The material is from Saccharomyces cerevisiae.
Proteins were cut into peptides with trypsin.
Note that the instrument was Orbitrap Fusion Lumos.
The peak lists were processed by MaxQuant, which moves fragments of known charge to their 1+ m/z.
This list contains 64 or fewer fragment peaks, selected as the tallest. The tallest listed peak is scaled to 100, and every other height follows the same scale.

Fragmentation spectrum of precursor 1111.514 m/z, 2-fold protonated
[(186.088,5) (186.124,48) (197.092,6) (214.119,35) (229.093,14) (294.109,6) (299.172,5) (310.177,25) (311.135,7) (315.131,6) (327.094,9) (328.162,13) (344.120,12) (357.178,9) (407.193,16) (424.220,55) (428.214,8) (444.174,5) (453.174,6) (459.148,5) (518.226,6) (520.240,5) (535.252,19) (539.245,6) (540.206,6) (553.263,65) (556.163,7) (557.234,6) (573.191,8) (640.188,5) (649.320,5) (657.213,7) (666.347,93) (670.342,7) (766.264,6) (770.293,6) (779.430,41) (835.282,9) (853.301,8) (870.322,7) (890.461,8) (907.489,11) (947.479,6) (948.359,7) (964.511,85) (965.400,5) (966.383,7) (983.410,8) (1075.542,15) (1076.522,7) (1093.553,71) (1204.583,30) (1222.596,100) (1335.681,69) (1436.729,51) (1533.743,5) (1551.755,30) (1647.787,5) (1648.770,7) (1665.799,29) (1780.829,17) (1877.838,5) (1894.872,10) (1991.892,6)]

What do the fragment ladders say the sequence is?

The neutral mass of the precursor (m/z 1111.514, 2+) is 2221.013 Da.

y series (read from the C-terminus; start 19.018, water plus a proton):
y2 310.177: +291.159 = possibly K + Y
y3 424.220: +114.043 = N
y4 553.263: +129.043 = E
y5 666.347: +113.084 = L/I
y6 779.430: +113.083 = L/I
y7 907.489: +128.059 = Q
y8 964.511: +57.022 = G
y9 1093.553: +129.042 = E
y10 1222.596: +129.043 = E
y11 1335.681: +113.085 = L/I
y12 1436.729: +101.048 = T
y13 1551.755: +115.026 = D
y14 1665.799: +114.044 = N
y15 1780.829: +115.030 = D
y16 1894.872: +114.043 = N
Step from the last y ion to MH+: 327.15 = a stretch that the mass alone does not identify

b ions: N-terminus first, starting mass one proton (1.007):
b2 214.119: +213.112 = possibly G + R, or N + V
b3 328.162: +114.043 = N
b5 557.234: +229.072 = possibly D + N

Combined: [gap 213.112]NNDNDTLEEGQLLEN[gap 291.159]. These steps give only the mass of each gap. I and L are not distinguished.

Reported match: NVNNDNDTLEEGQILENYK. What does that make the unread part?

- NV: calculated 213.111, observed 213.112
- YK: calculated 291.158, observed 291.159
The whole peptide comes to 2221.013 Da, against 2221.013 measured.

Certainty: 0.99
Annotated peaks:
310.177 y(2)
424.220 y(3)
553.263 y(4)
666.347 y(5)
779.430 y(6)
907.489 y(7)
964.511 y(8)
1093.553 y(9)
1222.596 y(10)
1335.681 y(11)
1436.729 y(12)
1551.755 y(13)
1665.799 y(14)
1780.829 y(15)
1894.872 y(16)
214.119 b(2)
328.162 b(3)
557.234 b(5)
407.193 y(3)-17
535.252 y(4)-18
649.320 y(5)-17
890.461 y(7)-17
947.479 y(8)-17
1075.542 y(9)-18
1076.522 y(9)-17
1204.583 y(10)-18
1533.743 y(13)-18
1647.787 y(14)-18
1648.770 y(14)-17
1877.838 y(16)-17
1991.892 y(17)-17
197.092 b(2)-17
311.135 b(3)-17
540.206 b(5)-17
870.322 b(8)-17
983.410 b(9)-17
186.124 a(2)
186.088 internal GQ
229.093 internal NN
299.172 internal GQI
315.131 internal EGQ
344.120 internal NND
357.178 internal LEN
428.214 internal EGQI
444.174 internal EEGQ
459.148 internal NDND
520.240 internal LENY